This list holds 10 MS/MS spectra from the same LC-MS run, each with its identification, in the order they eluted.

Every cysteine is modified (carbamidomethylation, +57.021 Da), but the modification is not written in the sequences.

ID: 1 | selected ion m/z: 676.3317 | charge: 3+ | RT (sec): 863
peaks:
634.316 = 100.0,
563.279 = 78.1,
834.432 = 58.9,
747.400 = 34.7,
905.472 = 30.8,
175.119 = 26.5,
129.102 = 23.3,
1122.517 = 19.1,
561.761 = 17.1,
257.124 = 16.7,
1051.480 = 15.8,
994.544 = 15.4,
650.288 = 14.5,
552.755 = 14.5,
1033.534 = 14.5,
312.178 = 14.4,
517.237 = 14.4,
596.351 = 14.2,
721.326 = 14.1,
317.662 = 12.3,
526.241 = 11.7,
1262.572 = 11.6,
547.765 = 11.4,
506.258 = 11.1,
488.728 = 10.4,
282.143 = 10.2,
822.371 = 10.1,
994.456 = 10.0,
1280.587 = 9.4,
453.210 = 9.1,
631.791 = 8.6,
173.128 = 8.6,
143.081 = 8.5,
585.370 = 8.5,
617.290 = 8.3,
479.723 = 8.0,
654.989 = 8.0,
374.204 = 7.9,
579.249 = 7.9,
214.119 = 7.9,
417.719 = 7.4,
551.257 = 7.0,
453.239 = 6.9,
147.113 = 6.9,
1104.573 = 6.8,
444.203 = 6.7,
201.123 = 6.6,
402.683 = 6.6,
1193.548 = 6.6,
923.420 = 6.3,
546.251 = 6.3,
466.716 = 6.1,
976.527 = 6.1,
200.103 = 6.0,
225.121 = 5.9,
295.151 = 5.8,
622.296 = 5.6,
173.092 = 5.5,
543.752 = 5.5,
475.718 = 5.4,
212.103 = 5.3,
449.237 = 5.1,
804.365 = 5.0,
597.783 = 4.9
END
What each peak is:
175.119: y_1
312.178: y_2
449.237: y_3
225.121: y_3++
506.258: y_4
563.279: y_5
282.143: y_5++
634.316: y_6
317.662: y_6++
747.400: y_7
374.204: y_7++
834.432: y_8
417.719: y_8++
905.472: y_9
453.239: y_9++
1033.534: y_11
1104.573: y_12
579.249: b_5
650.288: b_6
721.326: b_7
822.371: b_8
923.420: b_9
994.456: b_10
1051.480: b_11
526.241: b_11++
1122.517: b_12
561.761: b_12++
1193.548: b_13
1280.587: b_14
295.151: y_2-NH3
546.251: y_5-NH3
617.290: y_6-NH3
804.365: b_8-H2O
402.683: b_8-H2O++
453.210: b_9-H2O++
488.728: b_10-H2O++
517.237: b_11-H2O++
552.755: b_12-H2O++
1262.572: b_14-H2O
631.791: b_14-H2O++
551.257: a_5
622.296: a_6
143.081: internal-AA
173.092: internal-AT
173.128: internal-SL-CO
200.103: internal-AGA
201.123: internal-SL
Putative peptide: (-17.03)-QSKDHAATTAGAASLAGGHHR
Confidence: 99%
Chemical formula: C83H131N31O29 | Cleavages seen: 16 of 20

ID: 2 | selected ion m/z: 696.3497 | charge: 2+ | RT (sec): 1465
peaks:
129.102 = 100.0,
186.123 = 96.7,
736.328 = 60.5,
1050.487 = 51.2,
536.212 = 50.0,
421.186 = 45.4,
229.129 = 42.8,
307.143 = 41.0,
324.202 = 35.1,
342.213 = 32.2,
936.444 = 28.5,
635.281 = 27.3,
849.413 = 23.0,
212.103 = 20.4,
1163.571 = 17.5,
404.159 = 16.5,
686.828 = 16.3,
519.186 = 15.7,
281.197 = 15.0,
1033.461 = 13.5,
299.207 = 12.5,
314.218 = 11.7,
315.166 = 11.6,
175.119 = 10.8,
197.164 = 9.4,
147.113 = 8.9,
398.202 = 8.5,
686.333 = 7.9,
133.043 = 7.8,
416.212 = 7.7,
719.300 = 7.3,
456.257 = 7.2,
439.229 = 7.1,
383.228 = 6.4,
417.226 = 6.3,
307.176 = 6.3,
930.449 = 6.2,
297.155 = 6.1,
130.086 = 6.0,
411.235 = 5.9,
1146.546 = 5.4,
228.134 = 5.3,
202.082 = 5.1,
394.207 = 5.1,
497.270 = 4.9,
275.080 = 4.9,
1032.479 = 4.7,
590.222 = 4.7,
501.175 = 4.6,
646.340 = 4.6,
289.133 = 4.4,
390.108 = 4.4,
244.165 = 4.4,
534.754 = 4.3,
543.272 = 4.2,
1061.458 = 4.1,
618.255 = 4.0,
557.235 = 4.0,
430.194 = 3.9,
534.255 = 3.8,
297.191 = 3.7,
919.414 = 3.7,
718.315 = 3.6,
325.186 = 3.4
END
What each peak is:
147.113: y_1
307.143: y_2
421.186: y_3
536.212: y_4
635.281: y_5
736.328: y_6
849.413: y_7
936.444: y_8
1050.487: y_9
1163.571: y_10
646.340: y_11++
229.129: b_2
342.213: b_3
456.257: b_4
129.102: y_1-H2O
130.086: y_1-NH3
289.133: y_2-H2O
404.159: y_3-NH3
519.186: y_4-NH3
618.255: y_5-NH3
718.315: y_6-H2O
719.300: y_6-NH3
919.414: y_8-NH3
1032.479: y_9-H2O
1033.461: y_9-NH3
1146.546: y_10-NH3
212.103: b_2-NH3
324.202: b_3-H2O
325.186: b_3-NH3
439.229: b_4-NH3
314.218: a_3
202.082: internal-NS
228.134: internal-IN
275.080: internal-NC
297.155: internal-INS-H2O
315.166: internal-INS
390.108: internal-DNC
416.212: internal-NSIT
430.194: internal-TVDN
133.043: imm(C(cam))
Putative peptide: (+43.01)-GKINSITVDNCK
Confidence: 99%
Chemical formula: C56H98N18O21S | Cleavages seen: 11 of 11

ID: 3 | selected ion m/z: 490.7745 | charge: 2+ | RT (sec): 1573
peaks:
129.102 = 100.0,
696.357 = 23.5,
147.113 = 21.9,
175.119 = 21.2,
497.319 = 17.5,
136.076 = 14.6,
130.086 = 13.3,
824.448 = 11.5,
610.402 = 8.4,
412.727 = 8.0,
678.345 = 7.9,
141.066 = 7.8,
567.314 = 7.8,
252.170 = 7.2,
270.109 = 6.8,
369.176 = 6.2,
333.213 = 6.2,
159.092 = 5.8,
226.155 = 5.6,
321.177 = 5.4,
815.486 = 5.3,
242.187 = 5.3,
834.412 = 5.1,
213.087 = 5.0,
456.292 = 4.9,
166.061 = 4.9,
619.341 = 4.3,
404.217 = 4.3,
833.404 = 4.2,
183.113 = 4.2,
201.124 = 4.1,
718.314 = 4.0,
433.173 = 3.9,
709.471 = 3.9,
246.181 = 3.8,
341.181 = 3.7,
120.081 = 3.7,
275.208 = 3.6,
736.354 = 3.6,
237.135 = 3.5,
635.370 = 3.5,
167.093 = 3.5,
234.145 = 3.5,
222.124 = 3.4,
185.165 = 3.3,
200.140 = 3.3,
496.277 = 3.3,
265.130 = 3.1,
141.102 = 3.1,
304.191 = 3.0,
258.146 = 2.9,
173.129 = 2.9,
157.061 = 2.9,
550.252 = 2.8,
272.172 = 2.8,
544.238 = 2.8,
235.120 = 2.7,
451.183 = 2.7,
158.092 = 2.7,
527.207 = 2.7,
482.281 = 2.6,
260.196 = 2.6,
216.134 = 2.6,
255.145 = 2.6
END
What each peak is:
147.113: y_1
246.181: y_2
333.213: y_3
496.277: y_4
567.314: y_5
696.357: y_6
824.448: y_7
412.727: y_7++
130.086: y_1-NH3
678.345: y_6-H2O
404.217: y_7-NH3++
129.102: a_1
258.146: internal-KE
451.183: internal-EAYS
136.076: imm(Y)
Putative peptide: (+43.01)-LKEAYSVK
Confidence: 99%
Chemical formula: C44H73N11O14 | Cleavages seen: 7 of 7

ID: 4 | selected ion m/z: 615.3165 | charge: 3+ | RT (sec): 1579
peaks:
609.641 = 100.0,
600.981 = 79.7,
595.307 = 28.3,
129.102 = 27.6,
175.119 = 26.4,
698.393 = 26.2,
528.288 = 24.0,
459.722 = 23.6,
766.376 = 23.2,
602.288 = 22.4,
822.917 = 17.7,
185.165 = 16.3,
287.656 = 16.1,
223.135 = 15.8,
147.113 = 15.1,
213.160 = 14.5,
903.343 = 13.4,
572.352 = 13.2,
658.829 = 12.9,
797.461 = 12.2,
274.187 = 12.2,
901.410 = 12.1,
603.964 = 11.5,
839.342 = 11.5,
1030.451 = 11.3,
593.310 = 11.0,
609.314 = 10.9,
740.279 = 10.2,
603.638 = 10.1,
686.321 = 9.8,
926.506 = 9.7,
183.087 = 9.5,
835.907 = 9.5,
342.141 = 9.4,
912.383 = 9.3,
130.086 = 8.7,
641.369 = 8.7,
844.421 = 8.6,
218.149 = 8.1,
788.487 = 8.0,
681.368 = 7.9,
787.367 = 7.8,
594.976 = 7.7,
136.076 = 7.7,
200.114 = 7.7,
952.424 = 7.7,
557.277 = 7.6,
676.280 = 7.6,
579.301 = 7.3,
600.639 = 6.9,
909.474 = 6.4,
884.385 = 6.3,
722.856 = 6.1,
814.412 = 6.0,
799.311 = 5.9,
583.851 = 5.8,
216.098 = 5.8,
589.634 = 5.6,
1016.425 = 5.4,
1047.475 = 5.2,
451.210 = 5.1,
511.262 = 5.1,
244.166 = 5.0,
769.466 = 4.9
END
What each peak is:
175.119: y_1
223.135: y_3++
287.656: y_4++
459.722: y_7++
1047.475: y_8
602.288: y_10++
658.829: y_11++
722.856: y_12++
766.376: y_13++
822.917: y_14++
200.114: b_1
528.288: b_4
641.369: b_5
698.393: b_6
797.461: b_7
926.506: b_8
557.277: y_4-NH3
686.321: y_5-NH3
787.367: y_6-NH3
901.410: y_7-NH3
451.210: y_7-NH3++
1030.451: y_8-NH3
814.412: y_14-NH3++
511.262: b_4-NH3
681.368: b_6-NH3
909.474: b_8-NH3
769.466: a_7
609.314: precursor-H2O+++
609.641: precursor-NH3+++
216.098: internal-SQ
Putative peptide: (+43.01)-RLSQIGVENTEENRR
Confidence: 99%
Chemical formula: C73H126N28O28 | Cleavages seen: 11 of 14

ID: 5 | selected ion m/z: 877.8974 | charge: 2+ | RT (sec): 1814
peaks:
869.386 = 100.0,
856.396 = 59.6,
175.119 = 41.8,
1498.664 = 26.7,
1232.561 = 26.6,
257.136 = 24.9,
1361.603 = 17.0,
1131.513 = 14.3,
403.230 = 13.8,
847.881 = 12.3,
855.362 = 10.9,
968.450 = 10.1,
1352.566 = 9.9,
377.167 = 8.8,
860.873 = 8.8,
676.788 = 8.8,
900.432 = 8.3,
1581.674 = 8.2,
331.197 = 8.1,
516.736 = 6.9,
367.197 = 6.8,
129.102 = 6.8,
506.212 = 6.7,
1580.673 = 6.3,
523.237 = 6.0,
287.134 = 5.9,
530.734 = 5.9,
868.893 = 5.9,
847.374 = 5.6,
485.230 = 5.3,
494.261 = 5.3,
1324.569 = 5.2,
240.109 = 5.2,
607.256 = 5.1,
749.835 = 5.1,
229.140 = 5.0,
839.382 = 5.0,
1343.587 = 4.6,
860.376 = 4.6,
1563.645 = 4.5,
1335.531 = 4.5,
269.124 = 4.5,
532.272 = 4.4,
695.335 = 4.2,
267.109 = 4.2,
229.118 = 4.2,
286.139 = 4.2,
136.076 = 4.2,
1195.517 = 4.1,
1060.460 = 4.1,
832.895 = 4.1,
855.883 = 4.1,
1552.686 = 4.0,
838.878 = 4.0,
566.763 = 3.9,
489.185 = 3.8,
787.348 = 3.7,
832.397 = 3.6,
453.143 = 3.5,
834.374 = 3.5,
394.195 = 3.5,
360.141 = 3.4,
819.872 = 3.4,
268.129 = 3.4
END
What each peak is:
175.119: y_1
403.230: y_3
532.272: y_4
695.335: y_5
855.362: y_6
968.450: y_7
1131.513: y_8
1232.561: y_9
1361.603: y_10
1498.664: y_11
749.835: y_11++
257.136: b_2
394.195: b_3
523.237: b_4
787.348: b_6
900.432: b_7
1060.460: b_8
530.734: b_8++
1352.566: b_10
676.788: b_10++
1580.673: b_12
287.134: y_2-NH3
1343.587: y_10-H2O
240.109: b_2-NH3
377.167: b_3-NH3
506.212: b_4-NH3
607.256: b_5-NH3
1335.531: b_10-NH3
1563.645: b_12-NH3
229.140: a_2
1324.569: a_10
1552.686: a_12
868.893: precursor-H2O++
869.386: precursor-NH3++
229.118: internal-EV
267.109: internal-HE
453.143: internal-CYE
136.076: imm(Y)
1581.674: b_12 M+1
Putative peptide: (+43.01)-GRHETYLCYEVER
Confidence: 99%
Chemical formula: C74H111N23O25S | Cleavages seen: 10 of 12

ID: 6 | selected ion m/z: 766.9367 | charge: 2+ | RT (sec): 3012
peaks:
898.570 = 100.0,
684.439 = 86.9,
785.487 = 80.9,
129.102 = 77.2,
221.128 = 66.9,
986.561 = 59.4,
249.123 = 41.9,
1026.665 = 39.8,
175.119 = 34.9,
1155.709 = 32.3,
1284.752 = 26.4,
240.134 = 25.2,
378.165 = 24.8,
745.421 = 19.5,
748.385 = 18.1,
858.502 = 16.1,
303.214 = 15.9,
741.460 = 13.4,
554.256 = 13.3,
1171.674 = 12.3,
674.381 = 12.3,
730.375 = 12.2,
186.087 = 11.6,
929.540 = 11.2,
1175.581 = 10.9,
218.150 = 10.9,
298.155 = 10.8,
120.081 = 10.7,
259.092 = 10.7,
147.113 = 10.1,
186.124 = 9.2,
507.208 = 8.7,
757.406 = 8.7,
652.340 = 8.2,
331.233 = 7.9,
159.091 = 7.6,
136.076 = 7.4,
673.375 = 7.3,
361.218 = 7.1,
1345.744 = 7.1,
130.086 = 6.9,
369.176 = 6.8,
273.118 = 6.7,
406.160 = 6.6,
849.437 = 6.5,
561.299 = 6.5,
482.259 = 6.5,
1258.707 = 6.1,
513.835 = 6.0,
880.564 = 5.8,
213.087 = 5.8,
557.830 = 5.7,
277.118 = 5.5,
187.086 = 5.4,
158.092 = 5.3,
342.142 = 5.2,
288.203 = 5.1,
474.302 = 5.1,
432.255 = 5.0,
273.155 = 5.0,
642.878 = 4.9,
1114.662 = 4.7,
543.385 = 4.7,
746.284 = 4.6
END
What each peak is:
175.119: y_1
361.218: y_3
474.302: y_4
684.439: y_6
785.487: y_7
898.570: y_8
1026.665: y_9
513.835: y_9++
1155.709: y_10
1284.752: y_11
642.878: y_11++
249.123: b_2
378.165: b_3
507.208: b_4
748.385: b_6
849.437: b_7
158.092: y_1-NH3
880.564: y_8-H2O
730.375: b_6-H2O
221.128: a_2
259.092: internal-EE
277.118: internal-FE
406.160: internal-FEE
120.081: imm(F)
Putative peptide: TFEEKLTPLLSVR
Confidence: 99%
Chemical formula: C70H117N17O21 | Cleavages seen: 9 of 12

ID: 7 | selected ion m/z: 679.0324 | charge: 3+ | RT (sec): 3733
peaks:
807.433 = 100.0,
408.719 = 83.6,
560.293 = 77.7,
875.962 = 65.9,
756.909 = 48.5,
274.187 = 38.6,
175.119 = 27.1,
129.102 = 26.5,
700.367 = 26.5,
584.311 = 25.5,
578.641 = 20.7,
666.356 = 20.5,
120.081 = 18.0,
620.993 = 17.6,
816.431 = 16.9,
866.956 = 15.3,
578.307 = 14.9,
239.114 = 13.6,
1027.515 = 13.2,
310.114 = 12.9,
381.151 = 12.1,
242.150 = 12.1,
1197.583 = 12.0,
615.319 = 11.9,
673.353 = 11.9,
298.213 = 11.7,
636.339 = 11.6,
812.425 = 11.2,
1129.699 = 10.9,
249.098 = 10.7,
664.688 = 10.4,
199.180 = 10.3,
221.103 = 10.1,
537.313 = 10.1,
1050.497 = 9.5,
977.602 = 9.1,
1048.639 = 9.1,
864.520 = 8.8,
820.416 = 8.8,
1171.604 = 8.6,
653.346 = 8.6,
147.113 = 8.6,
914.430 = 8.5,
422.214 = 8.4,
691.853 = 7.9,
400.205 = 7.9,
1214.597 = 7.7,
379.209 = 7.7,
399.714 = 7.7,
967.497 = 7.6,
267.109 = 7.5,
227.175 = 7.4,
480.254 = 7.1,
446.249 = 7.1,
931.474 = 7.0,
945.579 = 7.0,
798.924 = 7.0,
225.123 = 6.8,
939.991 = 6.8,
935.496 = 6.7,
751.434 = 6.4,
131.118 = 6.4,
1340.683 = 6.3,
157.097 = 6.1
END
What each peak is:
175.119: y_1
274.187: y_2
816.431: y_6
408.719: y_6++
700.367: y_11++
756.909: y_12++
807.433: y_13++
875.962: y_14++
584.311: y_14+++
939.991: y_15++
157.097: b_1
422.214: b_3
636.339: b_5
399.714: y_6-H2O++
400.205: y_6-NH3++
914.430: y_7-NH3
1027.515: y_8-NH3
691.853: y_11-NH3++
798.924: y_13-NH3++
866.956: y_14-H2O++
129.102: a_1
673.353: precursor-NH3+++
221.103: internal-HT-H2O
239.114: internal-HT
242.150: internal-LQ
480.254: internal-QHTL
Putative peptide: (+43.01)-LQHTLQQVLDQREEVR
Confidence: 99%
Chemical formula: C85H143N29O29 | Cleavages seen: 8 of 15

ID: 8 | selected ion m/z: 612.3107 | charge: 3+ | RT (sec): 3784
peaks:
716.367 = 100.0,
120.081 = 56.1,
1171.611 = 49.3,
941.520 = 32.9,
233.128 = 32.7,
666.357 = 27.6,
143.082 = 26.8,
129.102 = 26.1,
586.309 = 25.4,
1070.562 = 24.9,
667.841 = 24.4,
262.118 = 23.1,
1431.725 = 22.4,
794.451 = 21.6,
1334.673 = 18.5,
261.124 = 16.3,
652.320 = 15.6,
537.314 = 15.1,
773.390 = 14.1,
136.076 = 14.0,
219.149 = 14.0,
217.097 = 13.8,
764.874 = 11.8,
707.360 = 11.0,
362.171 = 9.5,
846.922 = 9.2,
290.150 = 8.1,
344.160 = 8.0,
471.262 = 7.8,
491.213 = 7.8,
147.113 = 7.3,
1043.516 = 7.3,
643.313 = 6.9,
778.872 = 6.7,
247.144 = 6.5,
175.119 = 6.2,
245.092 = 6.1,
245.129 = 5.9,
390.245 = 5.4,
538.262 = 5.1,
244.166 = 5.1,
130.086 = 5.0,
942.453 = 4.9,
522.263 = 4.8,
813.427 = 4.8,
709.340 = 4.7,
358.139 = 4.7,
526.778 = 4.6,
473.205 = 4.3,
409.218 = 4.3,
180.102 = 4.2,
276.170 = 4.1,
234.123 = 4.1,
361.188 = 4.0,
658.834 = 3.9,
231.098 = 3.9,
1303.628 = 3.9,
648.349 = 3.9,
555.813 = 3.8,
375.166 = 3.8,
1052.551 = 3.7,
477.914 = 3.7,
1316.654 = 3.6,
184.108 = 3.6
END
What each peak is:
147.113: y_1
390.245: y_3
537.314: y_4
666.357: y_5
794.451: y_6
941.520: y_7
471.262: y_7++
1070.562: y_8
1171.611: y_9
586.309: y_9++
1334.673: y_10
667.841: y_10++
1431.725: y_11
716.367: y_11++
477.914: y_11+++
773.390: y_12++
846.922: y_13++
143.082: b_1
290.150: b_2
129.102: y_1-H2O
130.086: y_1-NH3
648.349: y_5-H2O
1052.551: y_8-H2O
526.778: y_8-H2O++
1316.654: y_10-H2O
658.834: y_10-H2O++
707.360: y_11-H2O++
764.874: y_12-NH3++
231.098: internal-TE
233.128: internal-PY-CO
234.123: internal-FN-CO
261.124: internal-PY
262.118: internal-FN
276.170: internal-FK
344.160: internal-PYT-H2O
362.171: internal-PYT
375.166: internal-NPY
491.213: internal-PYTE
120.081: imm(F)
136.076: imm(Y)
Putative peptide: (+43.01)-VFNPYTEFKEFSRK
Confidence: 99%
Chemical formula: C86H123N21O24 | Cleavages seen: 12 of 13

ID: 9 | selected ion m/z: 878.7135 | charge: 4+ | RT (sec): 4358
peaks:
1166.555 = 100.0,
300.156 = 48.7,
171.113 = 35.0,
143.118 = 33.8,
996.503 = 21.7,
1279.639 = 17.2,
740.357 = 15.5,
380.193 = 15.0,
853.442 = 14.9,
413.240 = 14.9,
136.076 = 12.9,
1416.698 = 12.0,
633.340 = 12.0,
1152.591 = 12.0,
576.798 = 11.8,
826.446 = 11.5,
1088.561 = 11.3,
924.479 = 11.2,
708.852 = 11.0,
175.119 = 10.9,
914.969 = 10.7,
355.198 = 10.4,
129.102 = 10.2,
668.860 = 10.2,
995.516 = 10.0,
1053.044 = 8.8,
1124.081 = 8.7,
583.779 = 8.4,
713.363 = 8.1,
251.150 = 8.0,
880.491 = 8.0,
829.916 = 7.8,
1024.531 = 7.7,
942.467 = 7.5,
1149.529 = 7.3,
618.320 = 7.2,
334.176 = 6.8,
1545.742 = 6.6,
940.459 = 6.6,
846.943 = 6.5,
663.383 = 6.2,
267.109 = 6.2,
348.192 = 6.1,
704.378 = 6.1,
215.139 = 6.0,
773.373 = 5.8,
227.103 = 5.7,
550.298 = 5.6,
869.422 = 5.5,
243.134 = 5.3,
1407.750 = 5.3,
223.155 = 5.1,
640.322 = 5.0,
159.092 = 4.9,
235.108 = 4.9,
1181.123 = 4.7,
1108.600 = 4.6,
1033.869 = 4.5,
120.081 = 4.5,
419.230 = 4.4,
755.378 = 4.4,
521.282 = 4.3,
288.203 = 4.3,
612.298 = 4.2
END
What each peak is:
175.119: y_1
618.320: y_5
755.378: y_6
869.422: y_7
940.459: y_8
1166.555: y_10
583.779: y_10++
1279.639: y_11
640.322: y_11++
1416.698: y_12
708.852: y_12++
1545.742: y_13
773.373: y_13++
829.916: y_14++
914.969: y_16++
996.503: y_17++
1053.044: y_18++
1088.561: y_19++
1124.081: y_20++
1033.869: y_27+++
171.113: b_2
300.156: b_3
413.240: b_4
1024.531: b_9
1152.591: b_10
576.798: b_10++
633.340: b_11++
668.860: b_12++
1407.750: b_13
704.378: b_13++
1149.529: y_10-NH3
143.118: a_2
215.139: internal-EL-CO
223.155: internal-HL-CO
227.103: internal-PE
235.108: internal-YA
243.134: internal-EL
251.150: internal-HL
267.109: internal-EH
334.176: internal-YAV
348.192: internal-AIY
355.198: internal-PEK
380.193: internal-LEH
419.230: internal-AAIY
612.298: internal-PEKQE
740.357: internal-PEKQEQ
136.076: imm(Y)
Putative peptide: AVELPEKQEQLAAIYAVLEHLPEANHNSLER
Confidence: 99%
Chemical formula: C155H247N43O50 | Cleavages seen: 20 of 30

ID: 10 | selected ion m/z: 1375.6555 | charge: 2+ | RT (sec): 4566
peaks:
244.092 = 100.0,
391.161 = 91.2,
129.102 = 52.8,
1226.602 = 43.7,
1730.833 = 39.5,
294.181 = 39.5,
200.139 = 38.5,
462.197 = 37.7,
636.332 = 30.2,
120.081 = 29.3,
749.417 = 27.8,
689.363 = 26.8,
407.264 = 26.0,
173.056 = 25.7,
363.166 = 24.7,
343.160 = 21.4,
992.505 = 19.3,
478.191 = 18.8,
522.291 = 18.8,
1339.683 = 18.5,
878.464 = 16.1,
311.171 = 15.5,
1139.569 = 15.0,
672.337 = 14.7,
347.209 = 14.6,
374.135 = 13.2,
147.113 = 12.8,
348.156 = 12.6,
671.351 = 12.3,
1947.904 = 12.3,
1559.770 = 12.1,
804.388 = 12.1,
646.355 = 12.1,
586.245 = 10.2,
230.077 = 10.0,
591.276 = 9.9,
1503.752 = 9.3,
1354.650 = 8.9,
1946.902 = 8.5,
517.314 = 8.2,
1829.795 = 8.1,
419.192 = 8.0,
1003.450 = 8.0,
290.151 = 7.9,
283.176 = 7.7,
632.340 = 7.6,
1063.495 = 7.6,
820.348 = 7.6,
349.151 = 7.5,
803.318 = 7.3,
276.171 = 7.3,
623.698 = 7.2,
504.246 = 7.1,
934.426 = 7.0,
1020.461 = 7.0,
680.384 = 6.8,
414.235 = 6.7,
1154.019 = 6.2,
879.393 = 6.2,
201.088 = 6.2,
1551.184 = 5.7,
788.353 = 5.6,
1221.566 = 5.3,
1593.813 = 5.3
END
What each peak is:
147.113: y_1
294.181: y_2
407.264: y_3
522.291: y_4
636.332: y_5
749.417: y_6
878.464: y_7
992.505: y_8
1139.569: y_9
1226.602: y_10
1339.683: y_11
1559.770: y_13
1730.833: y_15
1946.902: y_17
173.056: b_1
244.092: b_2
391.161: b_3
462.197: b_4
689.363: b_6
804.388: b_7
1020.461: b_9
129.102: y_1-H2O
276.171: y_2-H2O
671.351: b_6-H2O
672.337: b_6-NH3
363.166: a_3
200.139: internal-AK
230.077: internal-ND
290.151: internal-AFA
343.160: internal-LND
347.209: internal-FAK
349.151: internal-SFN
414.235: internal-AKVD
478.191: internal-SFNE
504.246: internal-FNEL
120.081: imm(F)
1947.904: y_17 M+1
Putative peptide: (+43.01)-EAFAKVDTDGNGYISFNELNDLFK
Confidence: 99%
Chemical formula: C123H180N30O42 | Cleavages seen: 19 of 23

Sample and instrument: Biological source: Homo sapiens. The sample was digested using trypsin. Fragmented using HCD.